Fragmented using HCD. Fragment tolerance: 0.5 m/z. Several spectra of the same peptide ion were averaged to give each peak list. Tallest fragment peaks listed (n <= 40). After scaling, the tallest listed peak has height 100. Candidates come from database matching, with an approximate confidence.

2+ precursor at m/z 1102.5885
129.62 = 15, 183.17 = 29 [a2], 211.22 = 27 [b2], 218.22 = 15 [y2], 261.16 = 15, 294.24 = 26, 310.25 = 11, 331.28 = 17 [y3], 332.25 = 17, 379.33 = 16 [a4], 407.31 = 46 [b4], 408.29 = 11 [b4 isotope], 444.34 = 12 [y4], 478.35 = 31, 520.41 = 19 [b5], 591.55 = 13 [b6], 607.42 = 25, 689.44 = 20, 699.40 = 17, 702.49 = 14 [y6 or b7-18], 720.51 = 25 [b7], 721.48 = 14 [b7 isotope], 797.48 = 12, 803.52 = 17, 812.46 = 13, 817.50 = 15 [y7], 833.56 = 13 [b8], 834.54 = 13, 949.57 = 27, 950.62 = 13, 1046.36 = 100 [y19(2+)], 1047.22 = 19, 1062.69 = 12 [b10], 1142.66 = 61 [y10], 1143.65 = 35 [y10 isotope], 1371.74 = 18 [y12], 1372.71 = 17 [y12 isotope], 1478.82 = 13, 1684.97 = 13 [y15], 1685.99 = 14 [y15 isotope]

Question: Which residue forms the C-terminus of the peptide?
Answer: K, lysine.

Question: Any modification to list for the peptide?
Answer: No.

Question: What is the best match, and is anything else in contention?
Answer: IPPVLAELNDPLDDEEIIAK, 99%

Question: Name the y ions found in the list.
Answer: y2, y3, y4, y7, y10, y12, y15 and y19.